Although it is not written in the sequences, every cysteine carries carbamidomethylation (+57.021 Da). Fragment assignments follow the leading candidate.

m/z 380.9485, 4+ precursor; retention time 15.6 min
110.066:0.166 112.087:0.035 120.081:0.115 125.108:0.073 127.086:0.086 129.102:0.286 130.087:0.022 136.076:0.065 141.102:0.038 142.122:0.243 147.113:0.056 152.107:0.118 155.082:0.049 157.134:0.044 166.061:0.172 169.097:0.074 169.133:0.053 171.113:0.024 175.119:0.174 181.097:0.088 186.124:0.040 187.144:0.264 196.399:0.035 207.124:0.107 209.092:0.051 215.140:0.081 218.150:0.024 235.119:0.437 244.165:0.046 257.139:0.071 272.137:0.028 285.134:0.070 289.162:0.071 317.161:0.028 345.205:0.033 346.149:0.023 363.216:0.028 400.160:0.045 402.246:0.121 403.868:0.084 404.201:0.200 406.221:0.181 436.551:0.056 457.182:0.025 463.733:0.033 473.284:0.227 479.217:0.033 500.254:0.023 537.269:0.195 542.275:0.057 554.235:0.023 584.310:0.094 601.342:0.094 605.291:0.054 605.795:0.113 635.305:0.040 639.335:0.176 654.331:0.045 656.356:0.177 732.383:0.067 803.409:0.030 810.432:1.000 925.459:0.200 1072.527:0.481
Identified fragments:
175.119 y1 +R
656.356 y6
810.432 y8 +GP
925.459 y9 +D
1072.527 y10 +F
605.291 y11^2+ +H
403.868 y11^3+
215.140 b2 +LT
542.275 y5-17
639.335 y6-17
187.144 a2
400.160 internal-HFD
457.182 internal-HFDG
554.235 internal-PHFDG
112.087 imm. R-17
120.081 imm. F
Match: LTPHFDGPPGGNRR
P(correct): 0.99
Close rivals: none in contention
Organism: Sordaria macrospora | Precursor neutral mass: 1519.765 Da | Order taken from the database: L1-T2, G7-P8, P9-R13

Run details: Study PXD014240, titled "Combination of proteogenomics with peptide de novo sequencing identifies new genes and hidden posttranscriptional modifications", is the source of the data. The sample under study is from Sordaria macrospora. The sample: strain: R19027 (wild type); genotype: wild type; genome: PRJNA391581; material: mycelium; time: 7 days; medium: BMM liquid medium; method: trypsin digestion, pH 8. Protein digestion was performed with trypsin.